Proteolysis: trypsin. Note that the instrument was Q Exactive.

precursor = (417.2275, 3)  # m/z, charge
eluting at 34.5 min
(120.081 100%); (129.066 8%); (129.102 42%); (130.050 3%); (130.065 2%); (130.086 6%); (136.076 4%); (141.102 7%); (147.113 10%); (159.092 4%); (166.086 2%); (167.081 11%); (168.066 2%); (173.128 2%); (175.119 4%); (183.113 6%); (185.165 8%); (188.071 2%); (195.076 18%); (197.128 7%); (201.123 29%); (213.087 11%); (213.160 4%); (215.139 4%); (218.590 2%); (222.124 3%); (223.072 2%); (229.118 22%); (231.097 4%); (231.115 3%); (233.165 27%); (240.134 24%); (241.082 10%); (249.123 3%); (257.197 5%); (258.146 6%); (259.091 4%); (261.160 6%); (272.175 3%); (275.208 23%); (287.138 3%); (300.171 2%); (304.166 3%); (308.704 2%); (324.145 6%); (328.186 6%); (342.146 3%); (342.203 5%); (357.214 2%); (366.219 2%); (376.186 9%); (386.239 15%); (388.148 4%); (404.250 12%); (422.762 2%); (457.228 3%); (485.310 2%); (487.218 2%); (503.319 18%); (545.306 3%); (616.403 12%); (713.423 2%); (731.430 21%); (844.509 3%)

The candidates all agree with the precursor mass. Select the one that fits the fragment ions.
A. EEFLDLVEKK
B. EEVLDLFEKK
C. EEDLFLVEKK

A; EEFLDLVEKK.

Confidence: almost certain
Ions assigned: 147.113 -> y1 | 275.208 -> y2 | 404.250 -> y3 | 503.319 -> y4 | 616.403 -> y5 | 308.704 -> y5^2 | 731.430 -> y6 | 366.219 -> y6^2 | 844.509 -> y7 | 422.762 -> y7^2 | 259.091 -> b2 | 129.102 -> y1-H2O | 130.086 -> y1-NH3 | 257.197 -> y2-H2O | 386.239 -> y3-H2O | 485.310 -> y4-H2O | 713.423 -> y6-H2O | 357.214 -> y6-H2O^2 | 241.082 -> b2-H2O | 388.148 -> b3-H2O | 231.097 -> a2 | 185.165 -> int(LV-CO) | 201.123 -> int(LD-CO) | 213.160 -> int(LV) | 229.118 -> int(LD) | 233.165 -> int(FL-CO) | 240.134 -> int(EK-H2O) | 258.146 -> int(EK) | 261.160 -> int(FL) | 328.186 -> int(DLV) | 342.203 -> int(LDL) | 376.186 -> int(FLD) | 457.228 -> int(DLVE) | 120.081 -> immonium F